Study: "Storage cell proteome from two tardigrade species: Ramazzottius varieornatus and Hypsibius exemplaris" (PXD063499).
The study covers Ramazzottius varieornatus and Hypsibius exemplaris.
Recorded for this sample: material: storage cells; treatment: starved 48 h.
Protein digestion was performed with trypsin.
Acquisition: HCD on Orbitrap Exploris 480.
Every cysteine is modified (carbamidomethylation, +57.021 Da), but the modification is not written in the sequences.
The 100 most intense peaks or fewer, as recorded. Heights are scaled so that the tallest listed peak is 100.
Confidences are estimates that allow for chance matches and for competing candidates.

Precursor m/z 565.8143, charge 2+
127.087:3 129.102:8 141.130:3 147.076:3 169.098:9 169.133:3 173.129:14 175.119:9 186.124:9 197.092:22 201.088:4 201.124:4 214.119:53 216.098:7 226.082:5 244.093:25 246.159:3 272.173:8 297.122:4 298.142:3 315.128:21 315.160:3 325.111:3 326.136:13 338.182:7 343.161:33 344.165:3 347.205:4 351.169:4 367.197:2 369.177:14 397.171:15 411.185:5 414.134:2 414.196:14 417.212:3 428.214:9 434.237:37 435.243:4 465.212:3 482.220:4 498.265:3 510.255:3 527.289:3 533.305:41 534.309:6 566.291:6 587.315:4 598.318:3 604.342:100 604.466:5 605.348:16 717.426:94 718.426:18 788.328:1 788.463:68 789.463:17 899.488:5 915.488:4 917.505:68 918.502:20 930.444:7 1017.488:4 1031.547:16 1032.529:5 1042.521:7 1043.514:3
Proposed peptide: VNEALAVSTAR, 99%
Chemical formula: C47H83N15O17; Calculated mass: 1129.6091 Da; Mass error: +4.3 ppm; Intensity explained: 84%; Backbone bonds with an ion: 10 of 10; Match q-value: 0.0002; Protein match: UBC core domain-containing protein (RvY_11080-1, A0A1D1VHD7); Position in protein: 135-145; Observed mass: 1129.614 Da; Residues whose order the peaks leave open: none
Interpreted peaks: [(175.119, "y1"), (186.124, "a2"), (197.092, "b2-NH3"), (201.088, "int(EA)"), (214.119, "b2"), (216.098, "int(NE-CO)"), (226.082, "int(NE-H2O)"), (244.093, "int(NE)"), (246.159, "y2"), (297.122, "int(NEA-H2O)"), (315.128, "int(NEA)"), (326.136, "b3-NH3"), (343.161, "b3"), (344.165, "b3+i"), (347.205, "y3"), (397.171, "b4-NH3"), (414.196, "b4"), (417.212, "y4-NH3"), (428.214, "int(NEAL)"), (434.237, "y4"), (435.243, "y4+i"), (510.255, "b5-NH3"), (533.305, "y5"), (534.309, "y5+i"), (587.315, "y6-NH3"), (598.318, "b6"), (604.342, "y6"), (605.348, "y6+i"), (717.426, "y7"), (718.426, "y7+i"), (788.463, "y8"), (789.463, "y8+i"), (899.488, "y9-H2O"), (917.505, "y9"), (918.502, "y9+i"), (1031.547, "y10")]